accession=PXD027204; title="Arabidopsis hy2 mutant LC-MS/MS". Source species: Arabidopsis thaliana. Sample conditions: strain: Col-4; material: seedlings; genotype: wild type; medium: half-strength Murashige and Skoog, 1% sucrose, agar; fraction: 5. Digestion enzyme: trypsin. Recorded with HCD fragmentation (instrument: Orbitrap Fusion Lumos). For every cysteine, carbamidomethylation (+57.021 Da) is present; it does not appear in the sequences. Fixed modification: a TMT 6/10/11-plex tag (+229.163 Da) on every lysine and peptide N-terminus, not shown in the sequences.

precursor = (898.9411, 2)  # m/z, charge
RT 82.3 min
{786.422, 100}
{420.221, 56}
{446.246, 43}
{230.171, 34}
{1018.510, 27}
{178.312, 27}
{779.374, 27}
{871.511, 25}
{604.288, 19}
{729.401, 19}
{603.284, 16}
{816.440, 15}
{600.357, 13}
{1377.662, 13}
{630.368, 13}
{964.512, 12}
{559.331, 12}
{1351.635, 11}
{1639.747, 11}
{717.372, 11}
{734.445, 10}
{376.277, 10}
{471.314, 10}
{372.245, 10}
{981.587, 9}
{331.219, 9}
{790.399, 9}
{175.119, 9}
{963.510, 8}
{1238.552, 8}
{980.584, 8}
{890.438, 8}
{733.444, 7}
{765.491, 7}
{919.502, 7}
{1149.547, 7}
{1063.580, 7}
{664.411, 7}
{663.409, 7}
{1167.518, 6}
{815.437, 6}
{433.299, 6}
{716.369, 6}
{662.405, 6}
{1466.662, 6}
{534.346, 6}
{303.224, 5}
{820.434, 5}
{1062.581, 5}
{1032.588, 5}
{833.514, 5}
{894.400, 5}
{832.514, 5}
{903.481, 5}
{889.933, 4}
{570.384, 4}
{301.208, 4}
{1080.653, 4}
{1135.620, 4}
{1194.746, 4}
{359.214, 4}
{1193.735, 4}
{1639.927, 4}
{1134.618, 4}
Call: TDIACLDMLDTGSR
Assignment confidence: very high
Molecular formula: C70[13C]4H126N19[15N]O27S2; Monoisotopic mass: 1795.8647 Da; Explained intensity: 40%; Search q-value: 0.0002; Measured neutral mass: 1795.868 Da
Matched peaks: y1 = 175.119, y4 = 420.221, y7 = 779.374, y8 = 894.400, y10 = 1167.518, y11 = 1238.552, y12 = 1351.635, y13 = 1466.662, b1 = 331.219, b2 = 446.246, b3 = 559.331, b4 = 630.368, b5 = 790.399, b6 = 903.481, b7 = 1018.510, b8 = 1149.547, b10 = 1377.662, a1 = 303.224, precursor-H2O 2+ = 889.933, tag ion = 230.171, precursor-H2O 2+ iso1 = 890.438
Probably co-isolated: EEDLVFVAGATGK (2+), giving y1 = 376.277, y2 = 433.299, y3 = 534.346, b3 = 603.284, y5 = 662.405, b4 = 716.369, y6 = 733.444, b5 = 815.437, y7 = 832.514